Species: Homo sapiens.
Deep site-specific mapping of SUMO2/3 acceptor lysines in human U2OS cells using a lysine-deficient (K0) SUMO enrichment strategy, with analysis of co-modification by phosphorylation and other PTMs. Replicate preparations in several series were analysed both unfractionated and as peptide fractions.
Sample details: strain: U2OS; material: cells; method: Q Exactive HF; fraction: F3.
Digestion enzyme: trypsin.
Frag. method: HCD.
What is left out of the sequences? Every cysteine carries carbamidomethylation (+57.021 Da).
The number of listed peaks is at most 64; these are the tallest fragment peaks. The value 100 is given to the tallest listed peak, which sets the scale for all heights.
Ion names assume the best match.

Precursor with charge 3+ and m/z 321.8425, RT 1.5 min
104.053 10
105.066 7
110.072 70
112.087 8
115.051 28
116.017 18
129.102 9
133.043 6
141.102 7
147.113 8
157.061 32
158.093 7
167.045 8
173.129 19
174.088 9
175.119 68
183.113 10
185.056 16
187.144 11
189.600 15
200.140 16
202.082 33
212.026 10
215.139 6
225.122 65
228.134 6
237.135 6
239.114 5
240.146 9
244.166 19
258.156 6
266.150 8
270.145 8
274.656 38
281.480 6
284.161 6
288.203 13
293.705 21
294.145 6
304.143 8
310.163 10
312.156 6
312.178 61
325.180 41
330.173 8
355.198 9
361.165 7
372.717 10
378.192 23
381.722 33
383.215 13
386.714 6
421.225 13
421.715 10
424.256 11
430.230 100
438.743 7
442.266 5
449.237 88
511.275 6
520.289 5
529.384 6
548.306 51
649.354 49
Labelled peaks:
- 175.119: y1+ +R
- 312.178: y2+ +H
- 449.237: y3+ +H
- 225.122: y3++
- 548.306: y4+ +V
- 274.656: y4++
- 649.354: y5+ +T
- 325.180: y5++
- 381.722: y6++ +L
- 438.743: y7++ +N
- 202.082: b2+ +SN
- 158.093: y1-NH3+
- 372.717: y6-H2O++
- 430.230: y7-NH3++
- 185.056: b2-NH3+
- 174.088: a2+
- 187.144: int. LT-CO
- 200.140: int. NL-CO
- 215.139: int. LT
- 228.134: int. NL
- 237.135: int. VH
- 110.072: imm(H)
- 112.087: imm(R-NH3)
Rank 1: SNLTVHHR
Estimated confidence: very strong, 99%
Elemental formula: C40H66N16O12; Calculated mass: 962.5046 Da; Intensity explained: 65%; Organism: Homo sapiens; Measured neutral mass: 962.506 Da